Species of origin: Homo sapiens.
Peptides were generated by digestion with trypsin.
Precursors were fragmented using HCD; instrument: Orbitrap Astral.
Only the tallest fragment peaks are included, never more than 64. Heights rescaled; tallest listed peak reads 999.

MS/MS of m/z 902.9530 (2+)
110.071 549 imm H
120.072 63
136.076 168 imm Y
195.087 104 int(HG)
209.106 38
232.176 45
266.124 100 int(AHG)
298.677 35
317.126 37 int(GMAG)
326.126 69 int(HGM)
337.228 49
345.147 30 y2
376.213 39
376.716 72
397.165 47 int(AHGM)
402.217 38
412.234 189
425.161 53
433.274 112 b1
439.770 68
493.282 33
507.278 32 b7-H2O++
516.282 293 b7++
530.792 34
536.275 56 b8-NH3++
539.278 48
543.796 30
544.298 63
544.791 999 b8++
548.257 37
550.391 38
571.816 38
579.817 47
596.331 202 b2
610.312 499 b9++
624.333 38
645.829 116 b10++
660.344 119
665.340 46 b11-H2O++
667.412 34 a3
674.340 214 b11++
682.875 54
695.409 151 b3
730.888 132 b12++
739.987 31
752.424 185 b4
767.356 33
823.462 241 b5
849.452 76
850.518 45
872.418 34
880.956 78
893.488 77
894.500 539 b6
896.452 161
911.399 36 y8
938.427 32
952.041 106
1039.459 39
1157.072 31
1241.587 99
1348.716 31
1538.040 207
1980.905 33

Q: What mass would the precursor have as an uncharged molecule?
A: 1803.891 Da, i.e. (m/z − 1.00728) × 2.

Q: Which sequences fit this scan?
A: [+304.2071]-QYVGAAHGMAGIYY - 0.99

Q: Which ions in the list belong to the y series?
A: y2 and y8.

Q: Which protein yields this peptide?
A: LanC-like protein 2 (LANCL2, Q9NS86), residues 258 to 271.